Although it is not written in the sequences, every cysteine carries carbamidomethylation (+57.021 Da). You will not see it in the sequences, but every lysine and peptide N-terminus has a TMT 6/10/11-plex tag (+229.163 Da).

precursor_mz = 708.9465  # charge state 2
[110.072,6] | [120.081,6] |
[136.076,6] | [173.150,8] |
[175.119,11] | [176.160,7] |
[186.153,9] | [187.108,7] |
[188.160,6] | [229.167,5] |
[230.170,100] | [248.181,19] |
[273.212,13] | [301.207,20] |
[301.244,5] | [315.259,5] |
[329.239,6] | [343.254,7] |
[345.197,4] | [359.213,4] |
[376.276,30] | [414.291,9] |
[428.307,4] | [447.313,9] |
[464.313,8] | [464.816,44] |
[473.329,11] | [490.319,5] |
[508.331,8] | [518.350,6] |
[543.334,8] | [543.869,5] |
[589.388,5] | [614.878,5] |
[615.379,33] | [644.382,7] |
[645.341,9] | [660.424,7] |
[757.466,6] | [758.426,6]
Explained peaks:
376.276: y1+
447.313: y2+
518.350: y3+
589.388: y4+
660.424: y5+
301.207: b1+
414.291: b2+
543.334: b3+
644.382: b4+
757.466: b5+
273.212: a1+
230.170: tag ion
Candidate: ALETLAAAAK (0.99)
Modifications: only the fixed ones
Molecular formula: C58[13C]8H115N13[15N]2O18
Theoretical neutral mass: 1415.8754 Da
Matched intensity: 46%
Bonds covered: 9 of 9
Cleavage: one end was not made by the enzyme
Order not fixed by the main ion series: none

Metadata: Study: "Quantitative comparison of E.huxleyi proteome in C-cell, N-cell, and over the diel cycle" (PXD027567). Sample: Emiliania huxleyi. The proteins had been digested by trypsin. Acquired on Q Exactive HF with HCD.